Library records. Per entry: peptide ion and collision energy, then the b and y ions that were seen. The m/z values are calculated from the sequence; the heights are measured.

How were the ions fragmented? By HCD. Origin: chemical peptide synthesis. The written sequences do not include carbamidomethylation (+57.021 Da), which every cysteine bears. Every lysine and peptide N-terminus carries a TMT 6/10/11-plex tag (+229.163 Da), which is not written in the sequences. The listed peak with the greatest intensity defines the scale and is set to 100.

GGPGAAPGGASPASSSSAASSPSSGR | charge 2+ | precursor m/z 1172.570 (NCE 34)
232.14	5	y2+
287.19	4	b1+
344.21	16	b2+
498.29	11	b4+
503.26	19	y5+
569.32	59	b5+
590.29	6	y6+
640.36	100	b6+
677.32	8	y7+
748.36	6	y8+
851.46	6	b9+
852.89	10	y20++
906.43	5	y10+
922.49	11	b10+
1000.97	7	y24++
1009.53	19	b11+
1080.49	6	y12+
1167.52	5	y13+
1177.62	4	b13+
1335.61	24	y15+
1422.65	9	y16+
1607.73	3	y19+
1704.78	33	y20+
1775.82	4	y21+

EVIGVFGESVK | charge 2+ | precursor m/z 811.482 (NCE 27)
359.21	77	b1+
376.28	74	y1+
458.28	100	b2+
475.34	16	y2+
562.38	43	y3+
571.37	86	b3+
582.84	2	y9++
628.39	36	b4+
691.42	10	y4+
727.46	66	b5+
748.44	41	y5+
874.52	23	b6+
895.51	52	y6+
931.55	3	b7+
994.58	8	y7+
1051.60	42	y8+
1060.59	13	b8+
1147.62	5	b9+
1164.68	21	y9+
1263.75	12	y10+

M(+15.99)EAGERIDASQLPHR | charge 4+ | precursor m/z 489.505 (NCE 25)
175.12	6	y1+
205.12	23	y3++
261.66	4	y4++
312.18	5	y2+
369.21	1	y6++
404.72	1	y7++
409.23	100	y3+
483.92	3	y13+++
506.25	4	b2+
522.31	13	y4+
574.28	9	b8++
594.30	1	b14+++
609.80	21	b9++
650.37	3	y5+
653.32	30	b10++
689.86	2	y12++
717.35	94	b11++
773.89	17	b12++

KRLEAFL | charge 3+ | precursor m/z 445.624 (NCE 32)
132.10	78	y1+
279.17	32	y2+
294.22	3	b1++
372.27	8	b2++
428.81	3	b3++
493.33	83	b4++
528.85	100	b5++
602.38	75	b6++

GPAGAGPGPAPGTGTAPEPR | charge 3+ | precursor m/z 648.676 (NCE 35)
175.12	18	y1+
272.17	36	y2+
287.19	3	b1+
455.28	3	b3+
491.75	16	y10++
498.27	17	y4+
512.30	18	b4+
569.30	11	y5+
583.34	28	b5+
640.36	86	b6+
670.35	6	y6+
727.37	14	y7+
794.44	81	b8+
828.42	12	y8+
829.42	5	y19++
885.44	23	y9+
962.53	26	b10+
982.50	100	y10+
1053.53	6	y11+
1150.59	16	y12+
1207.61	5	y13+

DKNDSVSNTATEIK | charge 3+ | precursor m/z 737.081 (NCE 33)
345.20	12	b1+
351.73	1	b2++
376.28	47	y1+
408.75	4	b3++
466.27	100	b4++
489.36	33	y2+
509.78	40	b5++
559.32	24	b6++
602.83	21	b7++
618.40	22	y3+
659.85	40	b8++
710.38	26	b9++
719.45	42	y4+
745.90	16	b10++
790.49	23	y5+
796.42	8	b11++
816.50	1	b3+
860.94	8	b12++
891.53	11	y6+
917.48	2	b13++
931.52	8	b4+
933.02	3	y13++
1005.58	5	y7+
1018.56	15	b5+
1092.61	10	y8+
1117.63	3	b6+
1204.66	3	b7+
1278.71	6	y10+
1318.70	2	b8+

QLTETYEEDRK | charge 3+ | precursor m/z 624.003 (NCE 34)
266.69	100	y2++
324.21	54	y3++
358.23	30	b1+
376.28	21	y1+
388.73	37	y4++
453.25	3	y5++
471.31	13	b2+
532.38	6	y2+
534.78	3	y6++
572.36	10	b3+
585.30	35	y7++
647.40	2	y3+
649.82	5	y8++
700.35	14	y9++
701.40	21	b4+
756.89	56	y10++
776.45	1	y4+
802.45	14	b5+
965.51	4	b6+
1094.56	6	b7+
1223.60	5	b8+
1338.63	6	b9+

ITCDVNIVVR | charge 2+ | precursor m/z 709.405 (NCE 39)
175.12	100	y1+
274.19	11	y2+
343.25	54	b1+
373.26	11	y3+
444.30	19	b2+
486.34	8	y4+
600.38	9	y5+
604.33	9	b3+
699.45	90	y6+
719.36	87	b4+
814.48	10	y7+
818.43	28	b5+
932.47	76	b6+
974.51	14	y8+
1045.55	23	b7+
1075.56	41	y9+
1144.62	11	b8+

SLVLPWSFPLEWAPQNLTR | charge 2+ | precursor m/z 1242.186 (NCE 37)
175.12	4	y1+
276.17	1	y2+
317.20	28	b1+
389.25	2	y3+
430.29	68	b2+
503.29	2	y4+
529.35	100	b3+
642.44	53	b4+
728.40	15	y6+
739.49	2	b5+
799.44	7	y7+
925.57	3	b6+
985.52	16	y8+
1012.60	4	b7+
1114.56	5	y9+
1159.67	3	b8+
1227.65	2	y10+
1324.70	23	y11+
1471.77	6	y12+
1498.85	1	b11+
1558.80	8	y13+
1744.88	4	y14+
1841.93	29	y15+
1955.02	5	y16+

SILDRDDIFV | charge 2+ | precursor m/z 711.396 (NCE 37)
265.15	11	y2+
317.20	9	b1+
407.75	4	b5++
430.29	10	b2+
465.27	15	b6++
493.27	4	y4+
522.78	100	b7++
543.37	10	b3+
579.32	13	b8++
652.86	12	b9++
658.40	17	b4+
764.39	13	y6+
879.42	2	y7+
992.50	2	y8+
1044.55	4	b7+
1105.59	4	y9+
1157.64	2	b8+

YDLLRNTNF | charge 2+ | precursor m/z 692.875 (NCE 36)
166.09	8	y1+
280.13	8	y2+
393.23	12	b1+
445.77	16	b5++
502.79	8	b6++
508.26	100	b2+
553.31	8	b7++
610.34	20	b8++
621.34	76	b3+
651.32	4	y5+
734.43	56	b4+
764.40	8	y6+
877.49	68	y7+
992.52	24	y8+

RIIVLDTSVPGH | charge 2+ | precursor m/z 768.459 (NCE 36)
156.08	100	y1+
213.10	24	y2+
310.15	66	y3+
386.27	3	b1+
409.22	2	y4+
470.31	8	b6++
520.84	5	b7++
564.35	9	b8++
612.44	1	b3+
824.59	1	b5+
939.62	23	b6+
1040.67	2	b7+
1127.70	13	b8+
1226.77	9	b9+
1380.84	4	b11+